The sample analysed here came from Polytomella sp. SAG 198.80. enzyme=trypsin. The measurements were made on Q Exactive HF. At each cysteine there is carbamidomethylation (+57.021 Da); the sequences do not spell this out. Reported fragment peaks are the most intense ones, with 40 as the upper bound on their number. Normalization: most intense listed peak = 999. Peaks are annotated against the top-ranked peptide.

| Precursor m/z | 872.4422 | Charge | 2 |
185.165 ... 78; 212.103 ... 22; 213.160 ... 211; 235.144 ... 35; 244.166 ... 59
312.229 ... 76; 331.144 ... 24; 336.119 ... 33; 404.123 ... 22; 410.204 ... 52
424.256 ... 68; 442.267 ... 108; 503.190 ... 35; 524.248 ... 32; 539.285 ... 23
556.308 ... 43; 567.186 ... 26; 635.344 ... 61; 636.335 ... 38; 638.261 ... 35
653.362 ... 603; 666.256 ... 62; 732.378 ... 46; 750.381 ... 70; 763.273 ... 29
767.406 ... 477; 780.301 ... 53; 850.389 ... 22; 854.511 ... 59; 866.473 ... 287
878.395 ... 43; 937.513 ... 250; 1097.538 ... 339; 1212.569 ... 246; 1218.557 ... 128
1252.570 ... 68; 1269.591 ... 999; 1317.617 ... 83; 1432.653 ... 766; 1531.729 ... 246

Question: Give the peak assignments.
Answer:
  244.166 y2+
  442.267 y4+
  556.308 y5+
  653.362 y6+
  767.406 y7+
  866.473 y8+
  937.513 y9+
  1097.538 y10+
  1212.569 y11+
  1269.591 y12+
  1432.653 y13+
  1531.729 y14+
  213.160 b2+
  312.229 b3+
  424.256 y4-H2O+
  539.285 y5-NH3+
  636.335 y6-NH3+
  750.381 y7-NH3+
  1252.570 y12-NH3+
  185.165 a2+
  212.103 int. NP
  331.144 int. CAV
  336.119 int. YGD
  404.123 int. GDCA
  410.204 int. PNPT

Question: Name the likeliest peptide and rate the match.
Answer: VLVYGDCAVNPNPTPK (0.99)

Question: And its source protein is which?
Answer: Phosphate acetyltransferase (PPAR00522_LOCUS16379, A0A7S0VCB8, Polytomella parva), residues 413 to 428.